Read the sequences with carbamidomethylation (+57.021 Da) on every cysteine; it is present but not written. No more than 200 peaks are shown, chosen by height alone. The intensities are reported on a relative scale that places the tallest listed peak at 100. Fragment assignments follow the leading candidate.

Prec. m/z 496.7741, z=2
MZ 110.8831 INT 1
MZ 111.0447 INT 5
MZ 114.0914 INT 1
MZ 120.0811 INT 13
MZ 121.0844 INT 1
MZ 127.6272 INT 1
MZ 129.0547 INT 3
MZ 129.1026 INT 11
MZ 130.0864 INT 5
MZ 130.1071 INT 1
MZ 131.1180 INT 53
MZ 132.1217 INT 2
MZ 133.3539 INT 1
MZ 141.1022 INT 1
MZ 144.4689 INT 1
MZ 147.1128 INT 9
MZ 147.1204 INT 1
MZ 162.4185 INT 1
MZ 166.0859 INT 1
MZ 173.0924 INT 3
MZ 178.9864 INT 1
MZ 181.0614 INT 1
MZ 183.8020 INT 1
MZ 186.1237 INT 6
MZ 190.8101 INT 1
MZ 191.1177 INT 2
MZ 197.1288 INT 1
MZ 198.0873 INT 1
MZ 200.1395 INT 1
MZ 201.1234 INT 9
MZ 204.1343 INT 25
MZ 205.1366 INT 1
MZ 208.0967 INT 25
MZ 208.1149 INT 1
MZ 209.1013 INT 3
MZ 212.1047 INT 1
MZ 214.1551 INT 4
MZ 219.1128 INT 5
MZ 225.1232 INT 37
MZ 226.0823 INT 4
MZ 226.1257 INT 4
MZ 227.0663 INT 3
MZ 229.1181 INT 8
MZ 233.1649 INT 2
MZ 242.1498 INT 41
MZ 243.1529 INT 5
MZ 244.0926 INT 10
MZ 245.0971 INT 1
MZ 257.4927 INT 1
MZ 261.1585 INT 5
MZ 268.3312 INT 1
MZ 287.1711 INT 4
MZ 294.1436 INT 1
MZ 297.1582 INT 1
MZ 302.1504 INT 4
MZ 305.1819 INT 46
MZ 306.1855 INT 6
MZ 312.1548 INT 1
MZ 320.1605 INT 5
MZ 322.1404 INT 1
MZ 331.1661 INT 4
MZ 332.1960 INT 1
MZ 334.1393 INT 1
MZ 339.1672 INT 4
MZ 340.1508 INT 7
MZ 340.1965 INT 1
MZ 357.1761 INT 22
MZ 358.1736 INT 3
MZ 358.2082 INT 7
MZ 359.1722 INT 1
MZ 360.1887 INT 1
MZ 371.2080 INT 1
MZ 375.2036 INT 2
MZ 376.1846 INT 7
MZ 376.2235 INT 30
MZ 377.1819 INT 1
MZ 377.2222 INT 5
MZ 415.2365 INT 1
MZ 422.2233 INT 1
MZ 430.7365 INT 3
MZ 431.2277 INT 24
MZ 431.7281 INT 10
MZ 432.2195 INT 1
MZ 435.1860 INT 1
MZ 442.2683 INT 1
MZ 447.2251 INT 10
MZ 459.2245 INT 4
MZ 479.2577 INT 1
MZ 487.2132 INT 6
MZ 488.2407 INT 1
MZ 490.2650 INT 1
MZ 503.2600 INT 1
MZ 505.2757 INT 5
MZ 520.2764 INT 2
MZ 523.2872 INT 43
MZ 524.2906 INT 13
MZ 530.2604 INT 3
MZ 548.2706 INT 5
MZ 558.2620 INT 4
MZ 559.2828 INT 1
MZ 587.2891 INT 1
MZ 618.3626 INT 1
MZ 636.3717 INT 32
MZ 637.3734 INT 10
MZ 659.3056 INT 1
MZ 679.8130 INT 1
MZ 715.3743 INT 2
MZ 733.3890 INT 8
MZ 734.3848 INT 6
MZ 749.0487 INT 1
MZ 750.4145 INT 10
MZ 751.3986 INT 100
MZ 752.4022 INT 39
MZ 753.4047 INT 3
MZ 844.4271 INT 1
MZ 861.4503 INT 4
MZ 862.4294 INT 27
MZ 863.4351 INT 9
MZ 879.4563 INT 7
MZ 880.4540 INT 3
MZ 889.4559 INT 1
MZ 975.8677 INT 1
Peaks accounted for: 120.08 F immonium, 121.08 F immonium 13C, 129.10 y1-H2O, 130.09 y1-NH3, 130.11 y1-H2O 13C, 147.11 y1, 173.09 internal AT, 186.12 y2-H2O, 191.12 internal FA-CO, 201.12 internal N[+0.9840]I-CO, 204.13 y2, 205.14 y2 13C, 214.16 a2, 219.11 internal FA, 225.12 b2-NH3, 226.13 b2-NH3 13C, 229.12 internal N[+0.9840]I, 233.16 internal IF-CO, 242.15 b2, 243.15 b2 13C, 244.09 internal QN[+0.9840], 245.10 internal QN[+0.9840] 13C, 261.16 internal IF, 287.17 y3-H2O, 302.15 internal FAT-H2O, 305.18 y3, 306.19 y3 13C, 320.16 internal FAT, 332.20 internal IFA, 339.17 b3-H2O, 340.15 b3-NH3, 357.18 b3, 358.21 y4-H2O, 376.18 internal N[+0.9840]IF, 376.22 y4, 377.18 internal FATG, 431.23 y8-H2O²⁺, 431.73 y8-H2O²⁺ 13C, 447.23 internal N[+0.9840]IFA, 505.28 y5-H2O, 523.29 y5, 524.29 y5 13C, 618.36 y6-H2O, 636.37 y6, 637.37 y6 13C, 733.39 y7-H2O, 751.40 y7, 752.40 y7 13C, 753.40 y7 13C2, 861.45 y8-H2O, 862.43 y8-NH3, 863.44 y8-NH3 13C, 879.46 y8, 880.45 y8 13C
Plausible peptides: {"LQN[+0.9840]IFATGK": "very strong"}
Modifications: deamidation on N3; Theoretical neutral mass: 991.5338 Da; Share of listed intensity explained: 78%; Cleavages seen: 8 of 8; Protein match: UPF0193 protein EVG1 (C22orf23, Q9BZE7); Residues: 126-134; Organism: Homo sapiens; Order taken from the database: none

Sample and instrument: Biological source: Homo sapiens. Digestion enzyme: trypsin. Fragmentation type: HCD.